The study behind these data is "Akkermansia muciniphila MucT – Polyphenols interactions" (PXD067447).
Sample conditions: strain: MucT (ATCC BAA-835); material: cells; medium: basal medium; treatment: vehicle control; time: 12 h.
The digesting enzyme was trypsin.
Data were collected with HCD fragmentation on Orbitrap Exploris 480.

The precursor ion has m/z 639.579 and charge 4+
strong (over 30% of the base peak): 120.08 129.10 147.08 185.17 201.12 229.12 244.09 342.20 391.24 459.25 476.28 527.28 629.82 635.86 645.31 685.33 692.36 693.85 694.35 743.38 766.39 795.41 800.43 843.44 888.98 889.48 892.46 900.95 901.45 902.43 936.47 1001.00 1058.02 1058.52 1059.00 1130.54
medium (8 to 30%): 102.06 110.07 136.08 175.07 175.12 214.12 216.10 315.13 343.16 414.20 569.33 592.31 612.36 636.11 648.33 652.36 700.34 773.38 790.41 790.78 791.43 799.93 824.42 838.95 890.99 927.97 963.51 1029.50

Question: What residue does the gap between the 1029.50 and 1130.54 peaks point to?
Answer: A residue mass of 101.05, that of threonine (T), matches the observed gap of 101.04.

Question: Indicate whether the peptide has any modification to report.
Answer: Negative.

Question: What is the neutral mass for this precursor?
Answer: Evaluating 4 × (m/z − 1.00728) gives 2554.287 Da.

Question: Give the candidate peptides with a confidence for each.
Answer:
1. LDIVNEADSLVQKTQQQADHFR | 99%

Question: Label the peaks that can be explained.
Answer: 102.06 -> immonium E; 110.07 -> immonium H; 120.08 -> immonium F; 175.12 -> y1; 201.12 -> a2; 214.12 -> int. VN; 216.10 -> int. NE-CO; 229.12 -> b2; 244.09 -> int. NE; 315.13 -> int. NEA; 342.20 -> b3; 343.16 -> int. VNE; 414.20 -> int. VNEA; 459.25 -> y3; 629.82 -> y10++; 645.31 -> y5; 685.33 -> y11-NH3++; 693.85 -> y11++; 694.35 -> y11++ 13C; 743.38 -> y12++; 773.38 -> y6; 799.93 -> y13++; 800.43 -> y13++ 13C; 843.44 -> y14++; 900.95 -> y15++; 901.45 -> y15++ 13C; 927.97 -> y16-NH3++; 936.47 -> y16++; 1001.00 -> y17++; 1029.50 -> y8; 1058.02 -> y18++; 1130.54 -> y9

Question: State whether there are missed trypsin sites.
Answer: 1 left uncut: after K13.

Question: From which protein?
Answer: Uncharacterized protein (Amuc_0164, B2ULW4), residues 8 to 29.

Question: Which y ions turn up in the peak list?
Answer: y1, y3, y5, y6, y8, y9, y10, y11, y12, y13, y14, y15, y16, y17 and y18.

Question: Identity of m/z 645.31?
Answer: Identity of m/z 645.31: y5 - the last 5 residues (ADHFR), charge 1+.